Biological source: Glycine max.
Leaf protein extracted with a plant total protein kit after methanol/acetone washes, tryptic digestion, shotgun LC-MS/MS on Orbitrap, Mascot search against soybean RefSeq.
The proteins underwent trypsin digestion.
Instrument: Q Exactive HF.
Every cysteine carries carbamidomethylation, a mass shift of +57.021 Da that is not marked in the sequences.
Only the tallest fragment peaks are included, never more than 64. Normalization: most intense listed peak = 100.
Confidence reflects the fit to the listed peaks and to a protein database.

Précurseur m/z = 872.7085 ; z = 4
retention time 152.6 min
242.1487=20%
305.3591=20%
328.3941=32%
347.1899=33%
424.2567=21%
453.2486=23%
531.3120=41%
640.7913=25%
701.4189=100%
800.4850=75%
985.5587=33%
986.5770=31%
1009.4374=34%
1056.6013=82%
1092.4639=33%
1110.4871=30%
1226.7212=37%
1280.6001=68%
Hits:
#1 TPGHPENFETLGVEVTTGPLGQGIANAVGLALAEK	moderate, 80%
#2 TPGHPENFETVGIEVTTGPLGQGIANAVGLALAEK	very weak, 10%
Different peptides fit this precursor.
Neutral mass: 3486.805 Da
Labelled peaks under the best match: y7 at 701.42; y11 at 1056.60; y8 at 800.49; b12 at 1280.60; y5 at 531.31; y13 at 1226.72; b9 at 1009.44; y3 at 347.19; y10 at 985.56; b10-H2O at 1092.46; b10 at 1110.49; b12++ at 640.79; GIA internal at 242.15